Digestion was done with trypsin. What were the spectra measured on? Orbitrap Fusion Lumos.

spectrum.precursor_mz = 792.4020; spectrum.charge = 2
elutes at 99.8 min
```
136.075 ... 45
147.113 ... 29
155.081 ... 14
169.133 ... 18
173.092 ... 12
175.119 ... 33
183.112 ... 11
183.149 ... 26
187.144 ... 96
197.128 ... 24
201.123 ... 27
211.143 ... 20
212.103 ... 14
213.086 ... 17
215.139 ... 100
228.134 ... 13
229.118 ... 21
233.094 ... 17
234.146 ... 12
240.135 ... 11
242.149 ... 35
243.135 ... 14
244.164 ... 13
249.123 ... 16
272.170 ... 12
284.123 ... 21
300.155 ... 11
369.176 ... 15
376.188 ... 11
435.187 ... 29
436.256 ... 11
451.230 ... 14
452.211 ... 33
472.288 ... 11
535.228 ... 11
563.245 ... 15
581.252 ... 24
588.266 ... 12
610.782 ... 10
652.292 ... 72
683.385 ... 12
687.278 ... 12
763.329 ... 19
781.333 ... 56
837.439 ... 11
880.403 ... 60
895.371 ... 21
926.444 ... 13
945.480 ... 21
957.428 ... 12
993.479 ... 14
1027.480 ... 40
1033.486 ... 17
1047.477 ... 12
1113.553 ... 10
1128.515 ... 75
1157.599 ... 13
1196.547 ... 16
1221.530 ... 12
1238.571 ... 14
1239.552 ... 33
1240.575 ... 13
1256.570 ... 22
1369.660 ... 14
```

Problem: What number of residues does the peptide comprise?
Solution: Its length is 13 residues.

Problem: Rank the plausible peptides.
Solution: TLIQTFVEAEW[Dioxidation]SK
Confidence: 90%

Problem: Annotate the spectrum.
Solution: [(147.113, "y_1"), (234.146, "y_2"), (452.211, "y_3"), (581.252, "y_4"), (652.292, "y_5"), (781.333, "y_6"), (880.403, "y_7"), (1027.480, "y_8"), (1128.515, "y_9"), (1256.570, "y_10"), (1369.660, "y_11"), (215.139, "b_2"), (435.187, "y_3-NH3"), (563.245, "y_4-H2O"), (763.329, "y_6-H2O"), (1238.571, "y_10-H2O"), (1239.552, "y_10-NH3"), (197.128, "b_2-H2O"), (187.144, "a_2"), (201.123, "internal-VE-CO"), (229.118, "internal-VE"), (242.149, "internal-IQ"), (249.123, "internal-TF"), (300.155, "internal-VEA"), (376.188, "internal-FVE")]